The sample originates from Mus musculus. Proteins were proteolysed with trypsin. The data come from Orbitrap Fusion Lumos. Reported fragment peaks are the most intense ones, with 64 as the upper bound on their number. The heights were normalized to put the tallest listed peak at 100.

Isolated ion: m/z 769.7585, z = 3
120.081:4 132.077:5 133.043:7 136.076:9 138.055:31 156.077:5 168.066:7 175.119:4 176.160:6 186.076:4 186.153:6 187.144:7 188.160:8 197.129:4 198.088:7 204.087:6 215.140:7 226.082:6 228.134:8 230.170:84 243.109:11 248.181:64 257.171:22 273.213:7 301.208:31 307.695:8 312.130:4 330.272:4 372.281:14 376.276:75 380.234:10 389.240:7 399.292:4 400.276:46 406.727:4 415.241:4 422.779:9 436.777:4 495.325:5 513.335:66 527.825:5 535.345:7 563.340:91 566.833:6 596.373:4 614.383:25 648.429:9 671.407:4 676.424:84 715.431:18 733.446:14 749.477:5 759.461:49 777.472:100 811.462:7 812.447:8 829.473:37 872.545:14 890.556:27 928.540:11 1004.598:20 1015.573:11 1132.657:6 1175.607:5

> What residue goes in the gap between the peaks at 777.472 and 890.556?
Delta = 113.084; match: leucine or isoleucine (L/I) (residue mass 113.084).

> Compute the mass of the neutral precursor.
In daltons, 2306.254, from (m/z − 1.00728) × 3.

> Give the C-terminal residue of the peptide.
Lysine, K.

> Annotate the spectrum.
376.276: y1; 513.335: y2; 257.171: y2++; 614.383: y3; 307.695: y3++; 715.431: y4; 829.473: y5; 415.241: y5++; 928.540: y6; 1015.573: y7; 1175.607: y8; 301.208: b1; 400.276: b2; 563.340: b3; 676.424: b4; 777.472: b5; 890.556: b6; 1004.598: b7; 1132.657: b8; 495.325: y2-H2O; 596.373: y3-H2O; 811.462: y5-H2O; 812.447: y5-NH3; 406.727: y5-NH3++; 759.461: b5-H2O; 872.545: b6-H2O; 273.213: a1; 372.281: a2; 535.345: a3; 648.429: a4; 749.477: a5; 187.144: int LT-CO; 197.129: int LT-H2O; 215.140: int LT; 228.134: int LN; 243.109: int NQ; 133.043: imm(C(cam)); 136.076: imm(Y); 230.170: whole tag

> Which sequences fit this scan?
(+229.16)-AVYLTLNQC(+57.02)SVNTTHK(+229.16)
Estimated confidence: 0.99

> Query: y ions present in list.
y1, y2, y3, y4, y5, y6, y7 and y8.

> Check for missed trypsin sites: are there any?
None.